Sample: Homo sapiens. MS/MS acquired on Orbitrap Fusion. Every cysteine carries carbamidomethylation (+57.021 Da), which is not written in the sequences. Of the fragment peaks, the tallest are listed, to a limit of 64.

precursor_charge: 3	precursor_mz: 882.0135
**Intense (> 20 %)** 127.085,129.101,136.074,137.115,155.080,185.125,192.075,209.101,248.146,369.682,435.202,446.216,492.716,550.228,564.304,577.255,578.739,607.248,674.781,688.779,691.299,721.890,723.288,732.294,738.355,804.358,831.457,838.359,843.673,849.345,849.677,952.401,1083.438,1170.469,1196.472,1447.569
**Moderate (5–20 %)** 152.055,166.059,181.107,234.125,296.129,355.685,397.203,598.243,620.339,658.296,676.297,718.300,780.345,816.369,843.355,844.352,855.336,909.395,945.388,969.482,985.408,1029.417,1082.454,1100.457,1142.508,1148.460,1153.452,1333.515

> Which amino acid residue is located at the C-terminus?
Arginine, i.e. R.

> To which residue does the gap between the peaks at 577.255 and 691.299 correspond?
Difference 114.044, in line with asparagine (N) (residue mass 114.043).

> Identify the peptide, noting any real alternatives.
GPPS[Phospho]R[Label:13C(6)15N(4)]GGHMDDGGYSMNFNMSSSR[Label:13C(6)15N(4)]
Assignment confidence: near certain

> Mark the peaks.
a2 = 127.085, immonium Y = 136.074, b2 = 155.080, y1 = 185.125, b8-H3PO4++ = 369.682, b9-H3PO4++ = 435.202, y4 = 446.216, b10-H3PO4++ = 492.716, b11-H3PO4++ = 550.228, y5 = 577.255, b12-H3PO4++ = 578.739, b13-H3PO4++ = 607.248, b14-H3PO4++ = 688.779, y6 = 691.299, b15-H3PO4++ = 732.294, b8-H3PO4 = 738.355, y7 = 838.359, precursor-H3PO4+++ = 849.345, precursor-H3PO4+++ isotope = 849.677, y8 = 952.401, y9 = 1083.438, y10-NH3 = 1153.452, y10 = 1170.469, y22-H3PO4++ = 1196.472, y11 = 1333.515, y13 = 1447.569

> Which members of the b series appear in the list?
b2.

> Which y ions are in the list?
y1, y4, y5, y6, y7, y8, y9, y10, y11 and y13.

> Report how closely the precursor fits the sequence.
The theoretical value, m/z 882.0141, yields a relative error of -0.7 ppm.

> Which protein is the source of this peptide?
RNA-binding motif protein, X chromosome (RBMX, P38159), residues 121 to 144 (other genes whose proteins hold it: 1).